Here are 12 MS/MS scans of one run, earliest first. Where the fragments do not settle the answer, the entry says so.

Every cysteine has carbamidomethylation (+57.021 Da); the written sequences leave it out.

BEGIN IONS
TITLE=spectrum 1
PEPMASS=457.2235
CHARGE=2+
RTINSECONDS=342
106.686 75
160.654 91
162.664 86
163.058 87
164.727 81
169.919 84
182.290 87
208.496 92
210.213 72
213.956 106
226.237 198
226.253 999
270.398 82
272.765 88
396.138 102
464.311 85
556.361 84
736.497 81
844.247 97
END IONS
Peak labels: no ion series assigned
Candidates: no peptide assigned

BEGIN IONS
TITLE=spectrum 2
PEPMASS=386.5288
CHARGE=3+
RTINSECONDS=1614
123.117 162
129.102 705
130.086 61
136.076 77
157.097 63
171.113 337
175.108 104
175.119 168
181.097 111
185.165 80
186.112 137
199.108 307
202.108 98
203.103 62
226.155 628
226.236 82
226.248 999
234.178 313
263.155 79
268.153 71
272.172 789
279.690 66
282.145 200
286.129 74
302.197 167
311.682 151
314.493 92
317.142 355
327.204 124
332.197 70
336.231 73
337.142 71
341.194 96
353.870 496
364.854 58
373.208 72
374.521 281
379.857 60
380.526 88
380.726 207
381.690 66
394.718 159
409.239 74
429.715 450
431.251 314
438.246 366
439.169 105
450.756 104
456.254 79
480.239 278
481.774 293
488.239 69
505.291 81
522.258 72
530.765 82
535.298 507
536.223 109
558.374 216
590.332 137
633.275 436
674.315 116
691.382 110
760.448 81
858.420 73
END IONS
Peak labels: no ion series assigned
Candidates: no reliable match

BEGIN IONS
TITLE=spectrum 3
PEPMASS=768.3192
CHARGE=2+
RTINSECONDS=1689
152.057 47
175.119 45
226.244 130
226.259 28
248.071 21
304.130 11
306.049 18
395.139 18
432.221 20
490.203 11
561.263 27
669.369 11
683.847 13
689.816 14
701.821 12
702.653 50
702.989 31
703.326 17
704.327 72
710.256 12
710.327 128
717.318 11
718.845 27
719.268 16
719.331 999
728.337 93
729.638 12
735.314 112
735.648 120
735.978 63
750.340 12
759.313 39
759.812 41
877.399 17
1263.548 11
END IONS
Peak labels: 175.119 [y1+]; 432.221 [y3+]; 561.263 [y4+]; 248.071 [b2+]; 395.139 [b3+]; 710.256 [y5-H2O+]; 717.318 [y6-H3PO4+]; 877.399 [b8-H3PO4+]; 1263.548 [b11-H3PO4+]; 719.331 [precursor-H3PO4++]; 759.313 [precursor-H2O++]; 759.812 [precursor-NH3++]
Candidates:
1) SCFIGRSS[Phospho]EQER	low, 55%
2) SCFIGRS[Phospho]SEQER	very low, 35%

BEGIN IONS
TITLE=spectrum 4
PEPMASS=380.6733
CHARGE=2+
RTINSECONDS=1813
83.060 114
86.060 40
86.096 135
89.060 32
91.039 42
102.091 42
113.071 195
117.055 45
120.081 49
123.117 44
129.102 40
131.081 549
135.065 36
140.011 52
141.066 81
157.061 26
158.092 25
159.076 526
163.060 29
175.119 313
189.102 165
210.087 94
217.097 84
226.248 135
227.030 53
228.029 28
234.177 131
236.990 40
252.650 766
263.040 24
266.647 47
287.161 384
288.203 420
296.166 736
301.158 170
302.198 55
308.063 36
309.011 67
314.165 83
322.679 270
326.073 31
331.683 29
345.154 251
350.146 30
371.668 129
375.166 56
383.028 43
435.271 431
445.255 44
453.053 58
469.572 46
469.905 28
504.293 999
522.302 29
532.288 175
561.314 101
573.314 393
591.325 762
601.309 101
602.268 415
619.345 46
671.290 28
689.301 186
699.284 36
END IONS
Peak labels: no ion series assigned
Candidates: unidentified

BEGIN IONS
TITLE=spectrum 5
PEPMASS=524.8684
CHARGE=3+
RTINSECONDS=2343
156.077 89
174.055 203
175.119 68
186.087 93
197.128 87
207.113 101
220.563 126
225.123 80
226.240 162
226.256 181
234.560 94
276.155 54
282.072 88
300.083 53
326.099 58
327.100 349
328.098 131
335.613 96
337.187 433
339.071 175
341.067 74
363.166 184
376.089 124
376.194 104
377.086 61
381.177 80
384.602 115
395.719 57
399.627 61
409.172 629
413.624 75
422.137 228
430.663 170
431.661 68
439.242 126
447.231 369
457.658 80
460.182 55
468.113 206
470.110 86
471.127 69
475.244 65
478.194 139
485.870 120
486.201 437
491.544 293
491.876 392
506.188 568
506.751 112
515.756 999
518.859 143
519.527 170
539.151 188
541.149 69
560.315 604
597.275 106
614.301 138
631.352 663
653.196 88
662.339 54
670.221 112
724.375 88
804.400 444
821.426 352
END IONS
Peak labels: no ion series assigned
Candidates: unknown

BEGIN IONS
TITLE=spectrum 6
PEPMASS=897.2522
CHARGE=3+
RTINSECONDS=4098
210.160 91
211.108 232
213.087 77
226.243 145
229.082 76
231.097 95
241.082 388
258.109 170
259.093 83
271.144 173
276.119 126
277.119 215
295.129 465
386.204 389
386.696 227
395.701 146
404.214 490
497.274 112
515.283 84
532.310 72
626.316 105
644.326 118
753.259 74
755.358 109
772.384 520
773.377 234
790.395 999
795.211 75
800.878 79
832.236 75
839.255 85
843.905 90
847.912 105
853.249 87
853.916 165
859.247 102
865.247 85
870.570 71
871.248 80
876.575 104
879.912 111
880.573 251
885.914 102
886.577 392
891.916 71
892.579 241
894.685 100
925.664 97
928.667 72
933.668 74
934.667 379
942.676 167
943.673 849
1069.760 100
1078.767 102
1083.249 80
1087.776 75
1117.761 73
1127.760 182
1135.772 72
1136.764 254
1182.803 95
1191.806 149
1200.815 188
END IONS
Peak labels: no ion series assigned
Candidates: not identified

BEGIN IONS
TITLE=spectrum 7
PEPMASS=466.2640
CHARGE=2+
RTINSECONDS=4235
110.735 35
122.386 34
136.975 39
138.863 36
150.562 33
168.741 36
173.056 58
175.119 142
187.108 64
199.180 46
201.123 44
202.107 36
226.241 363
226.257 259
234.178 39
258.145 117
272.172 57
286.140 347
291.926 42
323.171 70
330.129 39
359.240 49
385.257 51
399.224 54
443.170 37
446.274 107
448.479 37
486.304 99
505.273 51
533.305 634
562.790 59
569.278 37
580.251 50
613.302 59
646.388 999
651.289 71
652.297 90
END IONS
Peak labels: 175.119 [y1+]; 359.240 [y3+]; 446.274 [y4+]; 533.305 [y5+]; 646.388 [y6+]; 173.056 [b2+]; 286.140 [b3+]; 399.224 [b4+]; 258.145 [a3+]; 201.123 [LS internal]
Candidates:
1) DGILSSLAR	fairly high, 95%
Modifications: none; Formula: C39H70N12O14; Error: +0.0 ppm; Cleavages seen: 6 of 8; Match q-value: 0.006; Stretches of unproven order: D1-G2, L7-A8

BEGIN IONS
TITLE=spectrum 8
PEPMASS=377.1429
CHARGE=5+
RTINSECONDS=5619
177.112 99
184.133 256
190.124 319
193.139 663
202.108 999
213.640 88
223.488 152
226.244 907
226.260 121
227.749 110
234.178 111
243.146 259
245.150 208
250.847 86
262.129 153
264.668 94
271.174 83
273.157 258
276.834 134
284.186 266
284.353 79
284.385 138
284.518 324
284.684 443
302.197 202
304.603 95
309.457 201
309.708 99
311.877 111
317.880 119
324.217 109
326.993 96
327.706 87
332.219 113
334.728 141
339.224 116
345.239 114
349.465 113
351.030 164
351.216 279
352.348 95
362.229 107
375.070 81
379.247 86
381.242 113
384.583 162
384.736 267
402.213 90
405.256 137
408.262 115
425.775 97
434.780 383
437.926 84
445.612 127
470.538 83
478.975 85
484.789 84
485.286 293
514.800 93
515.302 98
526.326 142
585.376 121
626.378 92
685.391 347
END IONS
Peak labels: no ion series assigned
Candidates: none found

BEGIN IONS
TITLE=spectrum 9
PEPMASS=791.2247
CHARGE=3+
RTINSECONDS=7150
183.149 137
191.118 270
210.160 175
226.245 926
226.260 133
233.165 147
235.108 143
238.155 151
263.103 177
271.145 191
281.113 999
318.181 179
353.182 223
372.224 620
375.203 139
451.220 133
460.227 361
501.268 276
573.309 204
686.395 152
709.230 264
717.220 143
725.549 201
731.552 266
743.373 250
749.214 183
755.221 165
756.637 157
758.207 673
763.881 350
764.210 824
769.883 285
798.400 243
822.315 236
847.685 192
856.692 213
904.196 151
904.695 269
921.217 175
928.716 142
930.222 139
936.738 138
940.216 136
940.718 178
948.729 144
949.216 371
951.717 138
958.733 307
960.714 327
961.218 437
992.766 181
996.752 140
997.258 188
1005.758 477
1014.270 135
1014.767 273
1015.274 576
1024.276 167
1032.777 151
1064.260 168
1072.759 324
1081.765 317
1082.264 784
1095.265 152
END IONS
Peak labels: no ion series assigned
Candidates: no reliable match

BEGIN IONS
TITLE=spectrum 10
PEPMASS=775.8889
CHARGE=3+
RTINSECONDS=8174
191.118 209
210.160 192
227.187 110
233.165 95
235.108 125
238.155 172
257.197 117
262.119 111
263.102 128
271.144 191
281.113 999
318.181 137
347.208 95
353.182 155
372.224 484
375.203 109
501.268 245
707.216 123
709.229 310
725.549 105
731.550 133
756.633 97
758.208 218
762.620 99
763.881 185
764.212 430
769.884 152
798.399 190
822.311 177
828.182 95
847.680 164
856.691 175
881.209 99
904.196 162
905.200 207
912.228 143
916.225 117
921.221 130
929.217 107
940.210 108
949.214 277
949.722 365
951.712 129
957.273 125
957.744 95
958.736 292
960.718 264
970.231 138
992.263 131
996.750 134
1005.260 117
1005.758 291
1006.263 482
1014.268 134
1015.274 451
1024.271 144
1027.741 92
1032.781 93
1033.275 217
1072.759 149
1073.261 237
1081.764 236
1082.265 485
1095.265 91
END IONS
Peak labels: no ion series assigned
Candidates: no confident match

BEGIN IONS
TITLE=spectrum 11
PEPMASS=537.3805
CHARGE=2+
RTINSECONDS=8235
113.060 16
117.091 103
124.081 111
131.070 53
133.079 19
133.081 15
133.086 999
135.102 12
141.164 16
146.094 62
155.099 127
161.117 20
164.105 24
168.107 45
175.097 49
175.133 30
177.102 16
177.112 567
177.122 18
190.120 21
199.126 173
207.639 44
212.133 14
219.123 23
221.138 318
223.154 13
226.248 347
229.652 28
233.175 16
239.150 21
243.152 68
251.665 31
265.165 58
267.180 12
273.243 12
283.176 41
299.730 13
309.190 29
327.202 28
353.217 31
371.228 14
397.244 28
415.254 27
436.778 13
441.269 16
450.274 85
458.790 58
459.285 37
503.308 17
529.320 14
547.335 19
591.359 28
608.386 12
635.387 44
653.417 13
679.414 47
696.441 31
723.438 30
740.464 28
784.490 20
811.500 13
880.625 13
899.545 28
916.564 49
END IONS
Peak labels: no ion series assigned
Candidates: none found

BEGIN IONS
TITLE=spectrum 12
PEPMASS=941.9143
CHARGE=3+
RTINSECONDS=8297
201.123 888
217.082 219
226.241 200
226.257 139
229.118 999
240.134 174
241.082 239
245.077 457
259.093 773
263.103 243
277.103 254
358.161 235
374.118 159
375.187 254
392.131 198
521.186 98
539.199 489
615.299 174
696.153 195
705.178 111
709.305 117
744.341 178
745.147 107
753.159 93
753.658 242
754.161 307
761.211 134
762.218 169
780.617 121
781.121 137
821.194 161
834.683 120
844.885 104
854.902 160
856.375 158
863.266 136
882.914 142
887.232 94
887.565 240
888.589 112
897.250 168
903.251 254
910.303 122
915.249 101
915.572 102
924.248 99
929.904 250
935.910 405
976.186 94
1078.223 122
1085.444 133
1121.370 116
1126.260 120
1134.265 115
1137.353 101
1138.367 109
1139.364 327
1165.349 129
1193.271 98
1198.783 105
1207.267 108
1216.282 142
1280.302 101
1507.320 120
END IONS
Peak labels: no ion series assigned
Candidates: not identified

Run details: Taxon: Arabidopsis thaliana. Recorded for this sample: strain: Col-0; genotype: wild type; material: shoot; treatment: abscisic acid (ABA); dose: 50 µM; time: 90 min; extract: phosphopeptide enrichment (HAMMOC). The proteins were cleaved with trypsin. Acquired on Q Exactive with HCD.